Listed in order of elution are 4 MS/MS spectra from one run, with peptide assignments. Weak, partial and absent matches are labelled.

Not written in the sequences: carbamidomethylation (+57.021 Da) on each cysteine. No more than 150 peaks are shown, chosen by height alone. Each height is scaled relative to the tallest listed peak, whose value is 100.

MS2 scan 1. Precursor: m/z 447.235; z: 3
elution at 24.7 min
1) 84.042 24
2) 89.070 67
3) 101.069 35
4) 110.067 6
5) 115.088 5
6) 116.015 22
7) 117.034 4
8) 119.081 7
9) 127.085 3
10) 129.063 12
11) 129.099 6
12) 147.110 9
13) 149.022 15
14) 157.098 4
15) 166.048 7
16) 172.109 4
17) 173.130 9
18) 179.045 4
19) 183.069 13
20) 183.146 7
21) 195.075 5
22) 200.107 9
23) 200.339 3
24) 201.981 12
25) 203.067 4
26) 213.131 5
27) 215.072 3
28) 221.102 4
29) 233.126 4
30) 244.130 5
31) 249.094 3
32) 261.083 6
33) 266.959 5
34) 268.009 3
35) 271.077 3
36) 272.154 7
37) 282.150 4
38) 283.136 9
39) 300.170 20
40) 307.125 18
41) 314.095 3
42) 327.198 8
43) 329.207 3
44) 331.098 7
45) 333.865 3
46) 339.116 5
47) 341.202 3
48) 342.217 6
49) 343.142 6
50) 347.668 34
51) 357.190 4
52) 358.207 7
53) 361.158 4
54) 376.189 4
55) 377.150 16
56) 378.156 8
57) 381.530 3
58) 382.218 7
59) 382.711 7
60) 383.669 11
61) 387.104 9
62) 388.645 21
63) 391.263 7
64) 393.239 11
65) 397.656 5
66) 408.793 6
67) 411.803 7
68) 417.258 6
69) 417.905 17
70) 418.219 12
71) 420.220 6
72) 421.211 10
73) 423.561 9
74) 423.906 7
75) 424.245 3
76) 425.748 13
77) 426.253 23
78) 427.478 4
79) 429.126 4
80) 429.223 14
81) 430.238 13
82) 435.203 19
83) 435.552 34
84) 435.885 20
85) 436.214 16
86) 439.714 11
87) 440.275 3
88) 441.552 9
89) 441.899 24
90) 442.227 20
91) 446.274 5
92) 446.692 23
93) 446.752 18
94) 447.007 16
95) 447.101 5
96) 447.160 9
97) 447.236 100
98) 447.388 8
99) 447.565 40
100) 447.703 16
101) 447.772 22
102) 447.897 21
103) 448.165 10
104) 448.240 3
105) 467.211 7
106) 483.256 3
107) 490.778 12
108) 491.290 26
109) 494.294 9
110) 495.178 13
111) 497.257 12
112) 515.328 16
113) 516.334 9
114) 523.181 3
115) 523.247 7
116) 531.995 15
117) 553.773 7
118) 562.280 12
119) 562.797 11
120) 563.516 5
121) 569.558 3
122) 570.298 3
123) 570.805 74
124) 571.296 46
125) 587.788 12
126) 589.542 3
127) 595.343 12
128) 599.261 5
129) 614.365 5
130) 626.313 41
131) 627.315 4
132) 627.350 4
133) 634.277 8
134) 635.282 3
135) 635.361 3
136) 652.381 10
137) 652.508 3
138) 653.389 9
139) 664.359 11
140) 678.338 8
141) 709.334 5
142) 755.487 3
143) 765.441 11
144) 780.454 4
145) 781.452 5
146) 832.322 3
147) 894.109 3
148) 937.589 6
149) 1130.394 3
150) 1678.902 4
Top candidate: AQCSLQHQVIR (probable)
Elemental formula: C55H94N20O17S; Share of listed intensity explained: 18%; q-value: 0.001; Source protein: Pre-mRNA-splicing factor SPF27-like protein (L484_017406, W9RFJ2); Location: 133-143
Interpreted peaks: 447.236: parent³⁺; 570.805: y(9)²⁺; 626.313: y(10)-NH3²⁺; 515.328: y(4); 490.778: y(8)²⁺; 562.280: y(9)-NH3²⁺; 652.381: y(5); 441.552: parent-NH3³⁺; 200.107: b(2); 516.334: y(4)+i; 382.218: y(6)-NH3²⁺; 172.109: a(2); 780.454: y(6); 635.361: y(5)-NH3

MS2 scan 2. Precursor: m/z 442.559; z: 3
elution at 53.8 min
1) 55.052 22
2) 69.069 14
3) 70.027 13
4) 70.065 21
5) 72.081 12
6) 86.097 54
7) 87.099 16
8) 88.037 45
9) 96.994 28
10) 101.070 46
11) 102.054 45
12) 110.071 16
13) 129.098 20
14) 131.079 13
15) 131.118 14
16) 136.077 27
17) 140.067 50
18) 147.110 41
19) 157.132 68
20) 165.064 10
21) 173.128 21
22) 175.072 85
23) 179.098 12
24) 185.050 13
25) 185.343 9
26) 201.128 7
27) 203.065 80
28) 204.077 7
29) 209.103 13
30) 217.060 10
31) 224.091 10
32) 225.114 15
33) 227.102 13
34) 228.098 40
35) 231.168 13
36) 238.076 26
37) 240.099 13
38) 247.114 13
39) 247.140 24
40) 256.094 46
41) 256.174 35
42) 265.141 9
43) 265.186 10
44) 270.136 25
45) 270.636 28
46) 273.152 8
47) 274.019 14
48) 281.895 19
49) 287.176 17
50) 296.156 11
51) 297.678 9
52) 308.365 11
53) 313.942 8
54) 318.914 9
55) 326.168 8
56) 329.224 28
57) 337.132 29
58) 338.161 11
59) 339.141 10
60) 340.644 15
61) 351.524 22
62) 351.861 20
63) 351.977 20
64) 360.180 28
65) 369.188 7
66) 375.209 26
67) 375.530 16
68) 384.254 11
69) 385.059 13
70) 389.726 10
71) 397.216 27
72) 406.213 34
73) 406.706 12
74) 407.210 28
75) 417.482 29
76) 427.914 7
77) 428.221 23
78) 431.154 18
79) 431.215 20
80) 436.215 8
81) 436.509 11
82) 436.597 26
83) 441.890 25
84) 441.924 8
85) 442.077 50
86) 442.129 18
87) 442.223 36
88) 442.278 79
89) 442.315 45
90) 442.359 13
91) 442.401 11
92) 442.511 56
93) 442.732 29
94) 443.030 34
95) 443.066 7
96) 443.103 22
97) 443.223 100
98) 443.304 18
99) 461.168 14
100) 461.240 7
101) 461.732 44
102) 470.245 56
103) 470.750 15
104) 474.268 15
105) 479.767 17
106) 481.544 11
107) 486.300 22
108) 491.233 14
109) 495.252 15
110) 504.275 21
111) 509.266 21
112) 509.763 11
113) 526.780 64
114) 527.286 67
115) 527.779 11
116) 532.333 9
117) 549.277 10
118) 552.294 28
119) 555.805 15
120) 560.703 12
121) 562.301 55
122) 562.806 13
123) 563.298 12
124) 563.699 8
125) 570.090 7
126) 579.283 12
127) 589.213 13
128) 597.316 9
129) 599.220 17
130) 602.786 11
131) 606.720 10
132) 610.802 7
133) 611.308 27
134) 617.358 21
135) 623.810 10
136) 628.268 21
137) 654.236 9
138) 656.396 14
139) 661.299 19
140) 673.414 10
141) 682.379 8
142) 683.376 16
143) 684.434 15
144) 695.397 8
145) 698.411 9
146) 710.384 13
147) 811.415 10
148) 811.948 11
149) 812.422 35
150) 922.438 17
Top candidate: DSALQEAHLWR (possible)
Interpreted peaks: 175.072: a(2); 203.065: b(2); 527.286: y(8)²⁺+i; 526.780: y(8)²⁺; 470.245: y(7)²⁺; 562.301: y(9)²⁺; 86.097: imm L/I; 101.070: imm Q; 256.094: b(3)-H2O; 88.037: a(1); 102.054: imm E; 461.732: y(7)-NH3²⁺; 406.213: y(6)²⁺; 351.524: y(8)³⁺; 351.861: y(8)³⁺+i; 110.071: imm H; 470.750: y(7)²⁺+i; 562.806: y(9)²⁺+i; 811.415: y(6); 682.379: y(5); 461.240: y(7)-H2O²⁺

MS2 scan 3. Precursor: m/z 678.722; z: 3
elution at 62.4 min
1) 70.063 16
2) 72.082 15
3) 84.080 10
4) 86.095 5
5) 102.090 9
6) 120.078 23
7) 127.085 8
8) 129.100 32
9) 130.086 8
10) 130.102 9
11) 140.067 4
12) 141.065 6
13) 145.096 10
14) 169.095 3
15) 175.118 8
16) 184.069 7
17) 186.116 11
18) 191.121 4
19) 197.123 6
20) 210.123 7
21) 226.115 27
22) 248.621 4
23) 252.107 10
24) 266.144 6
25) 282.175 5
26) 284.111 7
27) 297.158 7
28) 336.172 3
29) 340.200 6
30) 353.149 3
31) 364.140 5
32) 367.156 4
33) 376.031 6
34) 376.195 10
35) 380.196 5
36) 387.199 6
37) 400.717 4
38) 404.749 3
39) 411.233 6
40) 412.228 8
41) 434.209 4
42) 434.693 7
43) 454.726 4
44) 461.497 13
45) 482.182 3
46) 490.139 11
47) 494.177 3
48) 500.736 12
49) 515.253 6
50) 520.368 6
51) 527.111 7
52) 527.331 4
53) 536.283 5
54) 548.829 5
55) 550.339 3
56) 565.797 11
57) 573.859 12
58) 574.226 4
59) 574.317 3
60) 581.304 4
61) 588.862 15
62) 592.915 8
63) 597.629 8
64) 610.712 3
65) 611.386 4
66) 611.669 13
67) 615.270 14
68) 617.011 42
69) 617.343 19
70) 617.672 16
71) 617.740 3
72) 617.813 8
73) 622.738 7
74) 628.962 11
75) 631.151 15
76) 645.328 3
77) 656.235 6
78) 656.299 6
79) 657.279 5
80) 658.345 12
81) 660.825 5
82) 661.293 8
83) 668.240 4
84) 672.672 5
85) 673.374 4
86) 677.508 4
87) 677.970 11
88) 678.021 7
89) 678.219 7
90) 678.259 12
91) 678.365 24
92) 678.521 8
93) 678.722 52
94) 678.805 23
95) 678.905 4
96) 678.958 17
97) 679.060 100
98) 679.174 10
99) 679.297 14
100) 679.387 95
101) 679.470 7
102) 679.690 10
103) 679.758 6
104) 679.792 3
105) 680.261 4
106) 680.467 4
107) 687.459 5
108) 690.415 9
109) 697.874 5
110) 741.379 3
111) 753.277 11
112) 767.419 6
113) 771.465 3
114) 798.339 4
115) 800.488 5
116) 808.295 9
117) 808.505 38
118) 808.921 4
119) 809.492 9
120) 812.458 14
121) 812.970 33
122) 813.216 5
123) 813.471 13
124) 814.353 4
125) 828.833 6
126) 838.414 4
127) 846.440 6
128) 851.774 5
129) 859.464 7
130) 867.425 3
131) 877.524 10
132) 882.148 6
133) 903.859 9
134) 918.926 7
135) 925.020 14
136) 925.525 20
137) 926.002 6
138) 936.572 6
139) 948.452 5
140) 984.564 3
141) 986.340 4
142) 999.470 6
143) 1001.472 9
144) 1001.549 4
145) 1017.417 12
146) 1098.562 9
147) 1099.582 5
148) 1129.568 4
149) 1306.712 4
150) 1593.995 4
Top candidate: GKPQPSFEQVKPALPALAR (probable)
Elemental formula: C93H152N26O25; Share of listed intensity explained: 23%; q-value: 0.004
Interpreted peaks: 678.722: parent³⁺; 617.011: y(17)³⁺; 808.505: y(8); 120.078: imm F; 925.525: y(17)²⁺+i; 617.343: y(17)³⁺+i; 617.672: y(17)³⁺+2i; 70.063: imm P; 72.082: imm V; 925.020: y(17)²⁺; 812.458: y(15)²⁺; 573.859: y(11)-NH3²⁺; 84.080: imm K-NH3; 1098.562: b(10); 175.118: y(1); 999.470: b(9); 411.233: b(4); 86.095: imm L/I; 697.874: b(13)²⁺; 527.331: y(5); 404.749: y(8)²⁺; 169.095: b(2)-NH3

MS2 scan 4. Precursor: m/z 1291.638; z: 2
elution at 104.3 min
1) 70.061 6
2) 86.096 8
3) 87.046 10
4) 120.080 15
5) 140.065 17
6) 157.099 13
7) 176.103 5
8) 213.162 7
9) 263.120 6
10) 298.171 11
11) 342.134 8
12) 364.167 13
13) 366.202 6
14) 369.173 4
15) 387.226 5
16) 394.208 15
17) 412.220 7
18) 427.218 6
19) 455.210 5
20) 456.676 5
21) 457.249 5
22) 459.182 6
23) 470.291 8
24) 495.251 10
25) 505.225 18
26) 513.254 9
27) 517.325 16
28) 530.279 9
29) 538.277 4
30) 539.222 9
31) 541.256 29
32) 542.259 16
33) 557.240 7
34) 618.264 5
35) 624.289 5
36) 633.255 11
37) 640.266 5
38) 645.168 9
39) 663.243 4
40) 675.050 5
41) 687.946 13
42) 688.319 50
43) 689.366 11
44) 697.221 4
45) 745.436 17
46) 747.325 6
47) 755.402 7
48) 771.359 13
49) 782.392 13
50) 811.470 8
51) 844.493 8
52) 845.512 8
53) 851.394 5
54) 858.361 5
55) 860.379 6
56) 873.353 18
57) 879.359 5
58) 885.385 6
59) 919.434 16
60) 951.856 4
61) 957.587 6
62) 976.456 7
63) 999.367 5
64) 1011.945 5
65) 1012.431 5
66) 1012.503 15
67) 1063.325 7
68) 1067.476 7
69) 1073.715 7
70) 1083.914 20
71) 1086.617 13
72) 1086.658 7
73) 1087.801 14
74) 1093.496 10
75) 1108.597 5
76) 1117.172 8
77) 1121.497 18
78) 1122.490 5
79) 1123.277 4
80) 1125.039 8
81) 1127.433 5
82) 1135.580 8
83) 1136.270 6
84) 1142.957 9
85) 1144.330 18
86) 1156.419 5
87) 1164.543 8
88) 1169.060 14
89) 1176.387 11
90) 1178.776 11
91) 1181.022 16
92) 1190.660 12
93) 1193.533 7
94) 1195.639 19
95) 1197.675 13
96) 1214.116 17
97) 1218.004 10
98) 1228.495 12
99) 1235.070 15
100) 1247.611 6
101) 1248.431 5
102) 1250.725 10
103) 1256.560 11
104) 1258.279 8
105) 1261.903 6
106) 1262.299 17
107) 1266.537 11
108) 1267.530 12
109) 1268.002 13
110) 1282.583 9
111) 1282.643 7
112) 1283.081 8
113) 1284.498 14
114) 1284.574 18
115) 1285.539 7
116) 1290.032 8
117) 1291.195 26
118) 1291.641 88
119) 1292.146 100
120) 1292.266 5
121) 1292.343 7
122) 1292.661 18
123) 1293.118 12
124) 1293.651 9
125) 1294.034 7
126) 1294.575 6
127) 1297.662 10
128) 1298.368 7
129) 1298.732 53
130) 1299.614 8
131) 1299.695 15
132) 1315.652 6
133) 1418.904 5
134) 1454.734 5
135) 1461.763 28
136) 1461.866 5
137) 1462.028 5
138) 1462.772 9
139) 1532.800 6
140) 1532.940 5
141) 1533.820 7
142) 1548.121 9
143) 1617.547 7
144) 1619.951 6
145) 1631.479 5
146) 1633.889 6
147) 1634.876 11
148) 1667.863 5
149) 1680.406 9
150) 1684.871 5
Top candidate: GGPSLEFTCTAYPDEIVIDSLAVK (probable)
Elemental formula: C115H180N26O39S; Share of listed intensity explained: 36%; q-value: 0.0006; Source protein: Mitochondrial glycoprotein (L484_009891, W9S1Z5); Location: 167-190
Interpreted peaks: 1292.146: parent²⁺+i; 1291.641: parent²⁺; 1298.732: y(12); 688.319: b(7); 541.256: b(6); 1461.763: y(13); 1121.497: b(11); 1284.574: b(12); 745.436: y(7); 517.325: y(5); 542.259: b(6)+i; 1012.503: y(18)-H2O²⁺; 120.080: imm F; 394.208: b(5)-H2O; 771.359: b(8)-H2O; 1267.530: b(12)-H2O+i; 1256.560: a(12); 1266.537: b(12)-H2O; 1093.496: a(11); 1462.772: y(13)+i; 86.096: imm L/I; 1282.643: parent-H2O²⁺; 412.220: b(5); 1086.658: y(10); 427.218: PSLE internal; 1532.800: y(14); 1633.889: y(15); 957.587: y(9); 455.210: PDEI internal

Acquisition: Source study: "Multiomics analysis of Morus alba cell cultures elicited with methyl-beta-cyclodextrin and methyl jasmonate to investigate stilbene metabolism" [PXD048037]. Organism(s): Morus alba. Sample details: material: suspension culture cells; extract: total protein, phenol extraction, tryptic digest. Digestion: trypsin. Peptides were fragmented with CID and the spectra were recorded on 6550 iFunnel Q-TOF LC/MS.